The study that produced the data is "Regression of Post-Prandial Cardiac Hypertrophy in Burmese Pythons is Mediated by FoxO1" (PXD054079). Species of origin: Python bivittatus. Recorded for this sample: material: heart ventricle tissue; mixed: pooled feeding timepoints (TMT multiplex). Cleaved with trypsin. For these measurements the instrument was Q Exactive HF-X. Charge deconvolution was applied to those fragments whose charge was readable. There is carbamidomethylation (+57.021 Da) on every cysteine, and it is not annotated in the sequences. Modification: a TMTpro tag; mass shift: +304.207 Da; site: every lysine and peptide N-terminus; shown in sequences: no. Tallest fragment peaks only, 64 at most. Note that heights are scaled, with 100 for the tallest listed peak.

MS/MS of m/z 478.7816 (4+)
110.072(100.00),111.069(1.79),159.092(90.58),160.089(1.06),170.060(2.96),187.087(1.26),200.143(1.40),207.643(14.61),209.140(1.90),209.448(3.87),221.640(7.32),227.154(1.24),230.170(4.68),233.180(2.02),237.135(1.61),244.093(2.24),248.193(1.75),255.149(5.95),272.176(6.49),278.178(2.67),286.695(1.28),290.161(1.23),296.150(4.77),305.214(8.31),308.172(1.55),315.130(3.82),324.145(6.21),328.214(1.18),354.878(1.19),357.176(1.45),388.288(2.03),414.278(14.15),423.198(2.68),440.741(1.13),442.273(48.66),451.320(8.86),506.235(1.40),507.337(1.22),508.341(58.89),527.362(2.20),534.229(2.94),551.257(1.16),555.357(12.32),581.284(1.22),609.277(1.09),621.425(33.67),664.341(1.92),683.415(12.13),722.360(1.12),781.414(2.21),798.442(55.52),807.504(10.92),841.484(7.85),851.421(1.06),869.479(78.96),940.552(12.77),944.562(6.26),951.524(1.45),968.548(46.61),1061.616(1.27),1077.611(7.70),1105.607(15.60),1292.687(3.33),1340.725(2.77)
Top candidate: HIQDAVHWLGK
Confidence: 99%
Theoretical neutral mass: 1911.0976 Da
Intensity explained: 90%
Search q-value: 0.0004
Protein match: Alpha-2-macroglobulin-like protein 1 (LOC103063139, A0A9F5J6T7)
Order not shown by the fragments: none
Fragment ions:
110.072(100.00) [imm(H)],111.069(1.79) [none],159.092(90.58) [imm(W)],160.089(1.06) [none],170.060(2.96) [none],187.087(1.26) [none],200.143(1.40) [none],207.643(14.61) [none],209.140(1.90) [internal VH-CO],209.448(3.87) [none],221.640(7.32) [b(1)++],227.154(1.24) [none],230.170(4.68) [none],233.180(2.02) [none],237.135(1.61) [internal VH],244.093(2.24) [internal QD],248.193(1.75) [none],255.149(5.95) [none],272.176(6.49) [none],278.178(2.67) [b(2)++],286.695(1.28) [none],290.161(1.23) [none],296.150(4.77) [internal HW-CO],305.214(8.31) [tag ion],308.172(1.55) [internal AVH],315.130(3.82) [internal QDA],324.145(6.21) [internal HW],328.214(1.18) [none],354.878(1.19) [none],357.176(1.45) [internal IQD],388.288(2.03) [none],414.278(14.15) [a(1)+],423.198(2.68) [internal DAVH],440.741(1.13) [none],442.273(48.66) [b(1)+],451.320(8.86) [y(1)+],506.235(1.40) [none],507.337(1.22) [none],508.341(58.89) [y(2)+],527.362(2.20) [a(2)+],534.229(2.94) [none],551.257(1.16) [none],555.357(12.32) [b(2)+],581.284(1.22) [none],609.277(1.09) [none],621.425(33.67) [y(3)+],664.341(1.92) [none],683.415(12.13) [b(3)+],722.360(1.12) [none],781.414(2.21) [b(4)-NH3+],798.442(55.52) [b(4)+],807.504(10.92) [y(4)+],841.484(7.85) [a(5)+],851.421(1.06) [none],869.479(78.96) [b(5)+],940.552(12.77) [a(6)+],944.562(6.26) [y(5)+],951.524(1.45) [b(6)-NH3+],968.548(46.61) [b(6)+],1061.616(1.27) [none],1077.611(7.70) [a(7)+],1105.607(15.60) [b(7)+],1292.687(3.33) [none],1340.725(2.77) [y(9)-NH3+]